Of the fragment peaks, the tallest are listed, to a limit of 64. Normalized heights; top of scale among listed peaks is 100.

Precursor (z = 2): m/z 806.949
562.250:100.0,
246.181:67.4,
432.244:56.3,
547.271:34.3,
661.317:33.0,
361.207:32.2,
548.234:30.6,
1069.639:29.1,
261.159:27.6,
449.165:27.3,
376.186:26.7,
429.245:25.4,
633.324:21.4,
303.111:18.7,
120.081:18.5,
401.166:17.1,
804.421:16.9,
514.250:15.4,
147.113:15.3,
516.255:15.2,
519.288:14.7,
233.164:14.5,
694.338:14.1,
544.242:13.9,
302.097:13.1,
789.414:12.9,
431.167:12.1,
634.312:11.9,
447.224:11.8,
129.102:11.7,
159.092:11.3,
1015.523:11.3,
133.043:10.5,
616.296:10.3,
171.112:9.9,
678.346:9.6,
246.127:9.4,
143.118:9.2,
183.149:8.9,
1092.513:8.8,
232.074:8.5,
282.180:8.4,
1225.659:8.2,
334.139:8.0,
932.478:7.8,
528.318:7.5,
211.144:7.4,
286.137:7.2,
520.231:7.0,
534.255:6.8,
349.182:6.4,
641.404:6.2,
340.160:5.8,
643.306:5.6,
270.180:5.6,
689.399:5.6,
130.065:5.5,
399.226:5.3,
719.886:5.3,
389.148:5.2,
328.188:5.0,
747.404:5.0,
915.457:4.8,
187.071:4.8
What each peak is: 120.08: Imm-F; 129.10: y(1)-H2O; 133.04: a(1); 147.11: y(1); 232.07: b(2); 261.16: y(2); 303.11: b(3); 429.25: y(4); 431.17: b(5); 689.40: y(6); 694.34: b(8)-H2O; 1069.64: y(10)
Best match: C(+57.02)AAAGIPAIVFLPANK
Confidence in the match: 99%
Alternative assignments: none close
Molecular formula: C74H121N19O19S
Calculated mass: 1611.8807 Da
Backbone bonds with an ion: 8 of 15
Precursor neutral mass: 1611.883 Da
Termini: one end was not made by the enzyme

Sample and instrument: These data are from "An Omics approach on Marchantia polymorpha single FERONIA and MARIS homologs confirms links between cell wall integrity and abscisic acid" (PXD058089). Source organism: Marchantia polymorpha. Conditions of this sample: run type: fraction series; material: thallus with rhizoids; pooled conditions: Tak-1, Tak-2, Mpfer-1, Mpmri-1; extract: strong cation exchange fractionation; fraction: SCX fraction 6. enzyme=trypsin. Instrument: Q Exactive Plus (fragmentation by HCD).